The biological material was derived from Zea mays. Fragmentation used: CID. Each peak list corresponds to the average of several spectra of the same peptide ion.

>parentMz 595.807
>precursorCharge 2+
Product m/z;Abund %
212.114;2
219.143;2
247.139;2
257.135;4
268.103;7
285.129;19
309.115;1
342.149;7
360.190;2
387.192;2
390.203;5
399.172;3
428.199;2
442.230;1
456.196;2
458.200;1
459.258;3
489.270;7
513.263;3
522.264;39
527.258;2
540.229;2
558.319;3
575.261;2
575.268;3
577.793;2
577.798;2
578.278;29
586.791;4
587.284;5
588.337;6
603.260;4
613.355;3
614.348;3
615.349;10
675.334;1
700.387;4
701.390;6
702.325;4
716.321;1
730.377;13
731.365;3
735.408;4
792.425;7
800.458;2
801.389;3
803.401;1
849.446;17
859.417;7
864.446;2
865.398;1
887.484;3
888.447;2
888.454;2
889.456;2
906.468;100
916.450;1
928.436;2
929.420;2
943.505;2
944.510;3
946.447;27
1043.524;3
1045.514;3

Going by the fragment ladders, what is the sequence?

For precursor m/z 595.807 and charge 2+: neutral mass 1189.599 Da.

y ions read from the C-terminal end; the starting point is water plus a proton (19.018):
y? 390.203: +371.185 = an unassigned stretch
y? 489.270: +99.067 = V
y? 588.337: +99.067 = V
y? 735.408: +147.071 = F
y? 792.425: +57.017 = G
y? 849.446: +57.021 = G
y? 906.468: +57.022 = G
y? 1043.524: +137.056 = H
Interval from the last y ion to the full peptide (MH+): 147.08 = F

From the N-terminus, the b series, with one proton (1.007) as its origin:
b2 285.129: +284.122 = a gap consistent with F + H
b3 342.149: +57.020 = G
b4 399.172: +57.023 = G
b5 456.196: +57.024 = G
b6 603.260: +147.064 = F
b7 702.325: +99.065 = V
b8 801.389: +99.064 = V
Whole peptide (MH+, less water) minus the last b ion: 371.21 = an unassigned stretch

Together the steps give FHGGGFVV<371.185>, with each open stretch written as its mass.

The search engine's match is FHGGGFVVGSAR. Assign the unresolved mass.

GSAR accounts for the 371.185 gap (calc. 371.192).
Total: 1189.599 Da calculated, 1189.599 Da from the precursor.

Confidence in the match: very strong, 99%
Peak identities:
ion	m/z
y4	390.203
y5	489.270
y6	588.337
y7	735.408
y8	792.425
y9	849.446
y10	906.468
y11	1043.524
y11++	522.264
b2	285.129
b3	342.149
b4	399.172
b5	456.196
b6	603.260
b7	702.325
b8	801.389
y10-H2O	888.454
y11-H2O++	513.263
a2	257.135
a5	428.199
a6	575.261
precursor-H2O++	586.791
precursor-NH3++	587.284
int. FV-CO	219.143
int. FV	247.139